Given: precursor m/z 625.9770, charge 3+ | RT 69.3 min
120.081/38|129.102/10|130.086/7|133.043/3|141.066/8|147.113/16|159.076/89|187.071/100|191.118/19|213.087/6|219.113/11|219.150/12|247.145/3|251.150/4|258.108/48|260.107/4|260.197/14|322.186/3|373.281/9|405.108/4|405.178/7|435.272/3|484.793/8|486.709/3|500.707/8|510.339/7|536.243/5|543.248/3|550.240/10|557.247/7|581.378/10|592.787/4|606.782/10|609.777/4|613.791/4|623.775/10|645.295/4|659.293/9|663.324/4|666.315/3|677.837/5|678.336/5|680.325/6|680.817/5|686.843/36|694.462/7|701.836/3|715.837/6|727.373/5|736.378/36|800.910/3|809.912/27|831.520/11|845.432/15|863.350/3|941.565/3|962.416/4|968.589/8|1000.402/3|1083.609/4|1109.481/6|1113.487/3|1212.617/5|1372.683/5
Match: DAAFVC(+57.02)EDHHIAHLIK (confidence 99%)
Modified residues: carbamidomethylation on C6 | Chemical formula: C83H126N24O24S | Calculated monoisotopic mass: 1874.9098 Da | Error: -0.3 ppm | Explained intensity: 79% | Cleavages seen: 13 of 15 | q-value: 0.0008 | Specificity: one end was not made by the enzyme | Order taken from the database: D1-A2, C6-E7
Matched peaks:
120.081/38 "immonium F"|129.102/10 "y1-18"|130.086/7 "y1-17"|133.043/3 "immonium C(cam)"|141.066/8 "?"|147.113/16 "y1"|159.076/89 "a2"|187.071/100 "b2"|191.118/19 "int. AF-28"|213.087/6 "?"|219.113/11 "int. AF"|219.150/12 "int. FV-28"|247.145/3 "int. FV"|251.150/4 "int. HI"|258.108/48 "b3"|260.107/4 "int. VC(+57.02)"|260.197/14 "y2"|322.186/3 "int. HIA"|373.281/9 "y3"|405.108/4 "int. C(+57.02)ED"|405.178/7 "b4"|435.272/3 "int. IAHL"|484.793/8 "y8^2"|486.709/3 "?"|500.707/8 "?"|510.339/7 "y4"|536.243/5 "?"|543.248/3 "?"|550.240/10 "?"|557.247/7 "?"|581.378/10 "y5"|592.787/4 "?"|606.782/10 "?"|609.777/4 "?"|613.791/4 "?"|623.775/10 "?"|645.295/4 "?"|659.293/9 "?"|663.324/4 "?"|666.315/3 "?"|677.837/5 "y11-18^2"|678.336/5 "y11-17^2"|680.325/6 "?"|680.817/5 "?"|686.843/36 "y11^2"|694.462/7 "y6"|701.836/3 "?"|715.837/6 "?"|727.373/5 "y12-18^2"|736.378/36 "y12^2"|800.910/3 "y13-18^2"|809.912/27 "y13^2"|831.520/11 "y7"|845.432/15 "y14^2"|863.350/3 "?"|941.565/3 "?"|962.416/4 "?"|968.589/8 "?"|1000.402/3 "?"|1083.609/4 "y9"|1109.481/6 "?"|1113.487/3 "?"|1212.617/5 "?"|1372.683/5 "y11"

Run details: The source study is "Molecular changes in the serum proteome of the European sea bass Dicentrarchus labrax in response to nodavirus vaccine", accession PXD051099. Material from Dicentrarchus labrax was analysed. Sample details: material: blood serum. Peptides were generated by digestion with trypsin. The instrument was Orbitrap Exploris 480.